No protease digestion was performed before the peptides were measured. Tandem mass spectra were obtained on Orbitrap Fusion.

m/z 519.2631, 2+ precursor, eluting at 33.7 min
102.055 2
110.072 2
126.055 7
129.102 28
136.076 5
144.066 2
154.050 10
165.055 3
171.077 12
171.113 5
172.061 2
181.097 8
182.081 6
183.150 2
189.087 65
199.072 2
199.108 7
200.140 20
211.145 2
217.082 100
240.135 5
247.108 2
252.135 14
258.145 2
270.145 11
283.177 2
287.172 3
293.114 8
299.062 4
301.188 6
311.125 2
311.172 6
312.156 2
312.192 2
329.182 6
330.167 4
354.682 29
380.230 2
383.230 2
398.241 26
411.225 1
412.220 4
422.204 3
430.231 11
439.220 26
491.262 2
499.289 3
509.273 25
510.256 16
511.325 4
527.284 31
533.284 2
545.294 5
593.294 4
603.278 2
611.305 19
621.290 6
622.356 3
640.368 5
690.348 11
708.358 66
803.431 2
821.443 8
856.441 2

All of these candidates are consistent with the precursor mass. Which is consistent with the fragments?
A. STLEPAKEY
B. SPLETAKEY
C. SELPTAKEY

Candidate C, SELPTAKEY. b and y ion matches: 6 for A, 6 for B and 12 for C.

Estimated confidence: 0.99
Fragment annotation: 182.081 (y1), 311.125 (y2), 439.220 (y3), 510.256 (y4), 611.305 (y5), 708.358 (y6), 354.682 (y6++), 821.443 (y7), 411.225 (y7++), 217.082 (b2), 330.167 (b3), 856.441 (b8), 293.114 (y2-H2O), 593.294 (y5-H2O), 690.348 (y6-H2O), 803.431 (y7-H2O), 199.072 (b2-H2O), 312.156 (b3-H2O), 189.087 (a2), 171.113 (int. PT-CO), 181.097 (int. PT-H2O), 183.150 (int. LP-CO), 199.108 (int. PT), 200.140 (int. AK), 211.145 (int. LP), 240.135 (int. KE-H2O), 252.135 (int. PTA-H2O), 258.145 (int. KE), 270.145 (int. PTA), 283.177 (int. TAK-H2O), 301.188 (int. TAK), 311.172 (int. AKE-H2O), 312.192 (int. LPT), 329.182 (int. AKE), 383.230 (int. LPTA), 398.241 (int. PTAK), 430.231 (int. TAKE), 527.284 (int. PTAKE), 102.055 (immonium E), 136.076 (immonium Y)